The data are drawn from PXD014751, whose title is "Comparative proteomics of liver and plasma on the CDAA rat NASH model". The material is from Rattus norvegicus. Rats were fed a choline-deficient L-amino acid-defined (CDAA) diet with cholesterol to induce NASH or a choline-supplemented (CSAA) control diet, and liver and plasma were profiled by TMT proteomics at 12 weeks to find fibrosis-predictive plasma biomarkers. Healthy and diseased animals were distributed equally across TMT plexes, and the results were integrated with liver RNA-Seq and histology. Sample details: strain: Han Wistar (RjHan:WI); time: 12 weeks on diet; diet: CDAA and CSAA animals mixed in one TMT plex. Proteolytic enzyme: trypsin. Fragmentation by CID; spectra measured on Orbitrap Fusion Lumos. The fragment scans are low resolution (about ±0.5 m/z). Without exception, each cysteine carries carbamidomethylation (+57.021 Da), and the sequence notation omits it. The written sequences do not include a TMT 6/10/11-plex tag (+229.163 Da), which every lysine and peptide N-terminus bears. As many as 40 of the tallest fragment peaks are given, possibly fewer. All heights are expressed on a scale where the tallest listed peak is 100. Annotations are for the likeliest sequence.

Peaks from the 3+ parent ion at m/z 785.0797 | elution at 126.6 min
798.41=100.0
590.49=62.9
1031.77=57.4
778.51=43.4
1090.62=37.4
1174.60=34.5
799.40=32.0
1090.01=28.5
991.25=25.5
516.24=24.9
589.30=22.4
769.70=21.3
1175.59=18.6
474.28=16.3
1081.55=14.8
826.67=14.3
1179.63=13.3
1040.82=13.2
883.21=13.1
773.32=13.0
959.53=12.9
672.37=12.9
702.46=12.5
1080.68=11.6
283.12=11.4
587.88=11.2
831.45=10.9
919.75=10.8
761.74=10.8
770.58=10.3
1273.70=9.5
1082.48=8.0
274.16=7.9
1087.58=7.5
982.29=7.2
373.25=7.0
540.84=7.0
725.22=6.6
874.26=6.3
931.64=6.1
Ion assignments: y2 +VR at 274.16; y3 +V at 373.25; y4 +T at 474.28; y5 +D at 589.30; y6 +L at 702.46; y7 +E at 831.45; y8 +Q at 959.53; y9 +Q at 1087.58; y10 +S at 1174.60; y10++ at 587.88; y11 +V at 1273.70; y14++ +PGQ at 778.51; y17++ +PGQ at 919.75; b4 at 516.24; b7 +PGQ at 798.41; b10 +PGQ at 1080.68; b10++ at 540.84; b11 +V at 1179.63; b11++ at 590.49; b14++ +SQQ at 761.74; b15++ +E at 826.67; b16++ +L at 883.21; b18++ +DT at 991.25; b19++ +V at 1040.82; b20++ +V at 1090.01; b17-H2O++ at 931.64; b19-H2O++ at 1031.77; b20-H2O++ or b20-NH3++ at 1081.55; b7 M+1 at 799.40; y10 M+1 at 1175.59
First choice: GAGTPGQPGQVSQQELDTVVR 99%
Formula: C96[13C]4H166N29[15N]O35
Monoisotopic mass: 2352.2236 Da
Precursor mass error: -2.7 ppm
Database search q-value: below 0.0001
From protein: Protein ERGIC-53 (Lman1, Q62902)
Species: Rattus norvegicus
Residues the ladder does not order: G1-T4, P5-Q7, P8-Q10